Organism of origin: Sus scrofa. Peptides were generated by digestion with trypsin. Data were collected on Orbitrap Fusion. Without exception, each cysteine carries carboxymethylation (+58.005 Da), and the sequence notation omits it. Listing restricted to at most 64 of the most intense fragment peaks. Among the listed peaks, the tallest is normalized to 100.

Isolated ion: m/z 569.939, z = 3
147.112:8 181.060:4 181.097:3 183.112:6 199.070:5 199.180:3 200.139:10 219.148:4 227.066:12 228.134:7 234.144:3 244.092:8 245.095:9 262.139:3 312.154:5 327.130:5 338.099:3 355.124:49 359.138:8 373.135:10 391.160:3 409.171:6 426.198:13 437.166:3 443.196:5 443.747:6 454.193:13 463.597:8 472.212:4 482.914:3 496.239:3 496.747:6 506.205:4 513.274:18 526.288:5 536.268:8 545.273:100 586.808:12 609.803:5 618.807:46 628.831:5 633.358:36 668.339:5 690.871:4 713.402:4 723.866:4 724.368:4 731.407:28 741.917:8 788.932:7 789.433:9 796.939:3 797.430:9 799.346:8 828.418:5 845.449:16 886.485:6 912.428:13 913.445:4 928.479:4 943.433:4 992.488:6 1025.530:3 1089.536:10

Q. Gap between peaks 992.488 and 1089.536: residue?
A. The two peaks differ by 97.048; this matches proline (P), residue mass 97.053.

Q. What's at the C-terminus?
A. K, that is, lysine.

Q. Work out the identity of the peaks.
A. {"y1": 147.112, "y2": 262.139, "y6": 731.407, "y7": 845.449, "y8": 992.488, "y8²⁺": 496.747, "y9": 1089.536, "y9²⁺": 545.273, "y10²⁺": 618.807, "y11²⁺": 668.339, "b3": 373.135, "y6-H2O": 713.402, "y7-NH3": 828.418, "y9-CH4SO²⁺": 513.274, "y9-H2O²⁺": 536.268, "y10-CH4SO²⁺": 586.808, "y10-H2O²⁺": 609.803, "b2-H2O": 227.066, "b3-H2O": 355.124, "b4-H2O": 454.193, "internal QV-CO": 200.139, "internal QV": 228.134, "internal DQ": 244.092, "internal PM[Oxidation]": 245.095, "internal PM[Oxidation]N": 359.138, "internal FPM[Oxidation]N": 506.205}

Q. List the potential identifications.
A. EDQVFPM[Oxidation]NPPKFDK [0.99]

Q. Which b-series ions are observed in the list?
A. b3.

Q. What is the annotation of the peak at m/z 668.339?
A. m/z 668.339 is identified as y11²⁺, representing the last 11 residues (VFPMNPPKFDK), charge 2+.

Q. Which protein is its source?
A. Myosin-2 (MYH2, Q9TV63), residues 74 to 87 (other genes whose proteins hold it: 12).

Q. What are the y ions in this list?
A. y1, y2, y6, y7, y8, y9, y10 and y11.